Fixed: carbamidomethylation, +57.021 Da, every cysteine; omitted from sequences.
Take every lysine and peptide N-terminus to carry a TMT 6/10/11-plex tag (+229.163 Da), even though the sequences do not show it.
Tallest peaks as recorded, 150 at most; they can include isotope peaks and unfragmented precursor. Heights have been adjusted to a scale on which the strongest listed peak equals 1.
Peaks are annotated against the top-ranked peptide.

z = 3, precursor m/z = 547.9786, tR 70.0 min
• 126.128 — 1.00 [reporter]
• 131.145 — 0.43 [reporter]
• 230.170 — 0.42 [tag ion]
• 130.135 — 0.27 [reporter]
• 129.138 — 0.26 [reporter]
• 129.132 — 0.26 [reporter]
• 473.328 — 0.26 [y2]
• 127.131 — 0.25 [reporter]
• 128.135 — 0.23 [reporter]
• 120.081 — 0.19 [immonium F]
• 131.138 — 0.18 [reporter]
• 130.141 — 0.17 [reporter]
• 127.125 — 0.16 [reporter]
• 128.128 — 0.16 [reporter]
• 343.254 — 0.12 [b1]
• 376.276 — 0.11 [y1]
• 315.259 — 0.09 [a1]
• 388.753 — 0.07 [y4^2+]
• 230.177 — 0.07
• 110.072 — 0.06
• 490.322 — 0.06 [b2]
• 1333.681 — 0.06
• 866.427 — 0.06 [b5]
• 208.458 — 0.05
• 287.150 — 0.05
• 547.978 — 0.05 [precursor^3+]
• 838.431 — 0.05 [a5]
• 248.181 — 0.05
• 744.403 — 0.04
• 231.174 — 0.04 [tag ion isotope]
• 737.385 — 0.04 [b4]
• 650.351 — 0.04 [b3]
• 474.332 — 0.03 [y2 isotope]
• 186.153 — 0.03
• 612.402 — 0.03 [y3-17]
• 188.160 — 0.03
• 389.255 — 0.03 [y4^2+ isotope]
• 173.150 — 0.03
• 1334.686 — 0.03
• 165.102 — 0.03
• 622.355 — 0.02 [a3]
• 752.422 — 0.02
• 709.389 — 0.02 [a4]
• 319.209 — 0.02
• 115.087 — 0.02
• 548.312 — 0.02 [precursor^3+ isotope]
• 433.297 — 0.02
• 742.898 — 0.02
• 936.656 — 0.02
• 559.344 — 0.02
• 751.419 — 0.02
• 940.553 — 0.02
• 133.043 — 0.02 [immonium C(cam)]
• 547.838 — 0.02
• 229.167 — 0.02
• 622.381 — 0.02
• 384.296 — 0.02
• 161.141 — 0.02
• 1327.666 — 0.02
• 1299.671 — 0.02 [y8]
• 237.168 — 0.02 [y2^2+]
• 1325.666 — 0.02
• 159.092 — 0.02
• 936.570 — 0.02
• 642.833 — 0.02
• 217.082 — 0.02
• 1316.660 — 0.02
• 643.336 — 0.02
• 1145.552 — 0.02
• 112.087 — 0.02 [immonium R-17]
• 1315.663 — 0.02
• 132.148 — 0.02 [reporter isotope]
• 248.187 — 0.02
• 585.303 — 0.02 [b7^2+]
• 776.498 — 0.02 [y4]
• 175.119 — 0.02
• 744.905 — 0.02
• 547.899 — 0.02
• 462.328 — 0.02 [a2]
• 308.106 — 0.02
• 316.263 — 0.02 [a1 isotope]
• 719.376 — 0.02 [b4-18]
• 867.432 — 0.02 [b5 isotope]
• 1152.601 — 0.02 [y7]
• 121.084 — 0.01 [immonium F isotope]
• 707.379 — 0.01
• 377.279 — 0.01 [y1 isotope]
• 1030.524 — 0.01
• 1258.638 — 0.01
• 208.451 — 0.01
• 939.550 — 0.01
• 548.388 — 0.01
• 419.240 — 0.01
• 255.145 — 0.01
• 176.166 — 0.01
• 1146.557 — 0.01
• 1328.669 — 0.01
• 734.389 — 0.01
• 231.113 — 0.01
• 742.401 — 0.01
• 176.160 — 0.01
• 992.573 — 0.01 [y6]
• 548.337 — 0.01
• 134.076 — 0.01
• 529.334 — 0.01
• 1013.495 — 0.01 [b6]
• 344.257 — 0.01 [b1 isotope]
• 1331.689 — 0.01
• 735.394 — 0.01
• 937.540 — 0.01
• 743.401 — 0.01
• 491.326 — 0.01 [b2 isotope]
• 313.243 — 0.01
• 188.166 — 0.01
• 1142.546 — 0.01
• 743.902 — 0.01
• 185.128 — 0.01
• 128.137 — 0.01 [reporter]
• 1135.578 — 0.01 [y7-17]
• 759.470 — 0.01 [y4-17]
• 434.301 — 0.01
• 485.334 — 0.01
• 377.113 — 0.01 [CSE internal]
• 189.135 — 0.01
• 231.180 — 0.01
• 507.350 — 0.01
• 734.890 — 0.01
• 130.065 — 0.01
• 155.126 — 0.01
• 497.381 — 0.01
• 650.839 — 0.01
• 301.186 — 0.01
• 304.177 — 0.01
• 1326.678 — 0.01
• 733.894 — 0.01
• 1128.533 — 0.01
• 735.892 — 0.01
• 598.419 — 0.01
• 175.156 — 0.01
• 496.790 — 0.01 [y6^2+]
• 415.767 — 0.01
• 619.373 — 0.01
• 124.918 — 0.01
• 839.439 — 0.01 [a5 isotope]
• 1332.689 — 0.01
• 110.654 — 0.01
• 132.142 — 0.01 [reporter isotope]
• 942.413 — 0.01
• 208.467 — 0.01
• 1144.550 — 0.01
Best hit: LFCSEFRPK
Assignment confidence: confident
Other candidates: -
Modifications: only the fixed ones | Chemical formula: C70[13C]8H122N16[15N]2O18S | Intensity explained: 77% | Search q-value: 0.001 | Observed mass: 1640.914 Da | Termini: one end was not made by the enzyme | Residues whose order the peaks leave open: none

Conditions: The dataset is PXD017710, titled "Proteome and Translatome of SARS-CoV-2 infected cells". In terms of species, the sample is from Homo sapiens. Enzyme: trypsin. How were the spectra acquired? On Q Exactive HF, using HCD.